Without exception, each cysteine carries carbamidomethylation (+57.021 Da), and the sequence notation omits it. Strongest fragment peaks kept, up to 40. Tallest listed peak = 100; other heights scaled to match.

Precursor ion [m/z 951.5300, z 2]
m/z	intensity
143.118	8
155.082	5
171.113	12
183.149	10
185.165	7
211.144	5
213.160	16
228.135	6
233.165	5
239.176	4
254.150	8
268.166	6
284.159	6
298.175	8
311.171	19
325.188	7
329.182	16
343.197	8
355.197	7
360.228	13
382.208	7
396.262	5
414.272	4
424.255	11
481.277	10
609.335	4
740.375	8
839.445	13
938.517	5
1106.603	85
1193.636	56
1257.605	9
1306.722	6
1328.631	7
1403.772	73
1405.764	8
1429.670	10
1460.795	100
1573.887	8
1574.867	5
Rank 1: AVGTLGPISPAVVMYTVAR - 99%
Mods: none | Precursor error: +0.5 ppm | From protein: 50S ribosomal protein L3 (rpl3p, A0A060HGI5) | Location: 229-247 | Order taken from the database: A1-V2, P10-A11, Y15-R19
Fragment ions:
- 609.335: y5
- 740.375: y6
- 839.445: y7
- 938.517: y8
- 1106.603: y10
- 1193.636: y11
- 1306.722: y12
- 1403.772: y13
- 1460.795: y14
- 1573.887: y15
- 171.113: b2
- 228.135: b3
- 329.182: b4
- 311.171: b4-18
- 424.255: b5-18
- 481.277: b6-18
- 143.118: a2
- 155.082: int GP
- 183.149: int PI-28
- 211.144: int PI
- 268.166: int LGP
- 298.175: int PIS
- 355.197: int GPIS

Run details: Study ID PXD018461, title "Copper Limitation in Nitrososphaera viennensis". Origin (species): Nitrososphaera viennensis EN76. The peptides come from proteins digested with trypsin. These spectra were measured on Q Exactive Plus. Fragment m/z values are singly charged equivalents where a charge could be assigned, and as recorded otherwise.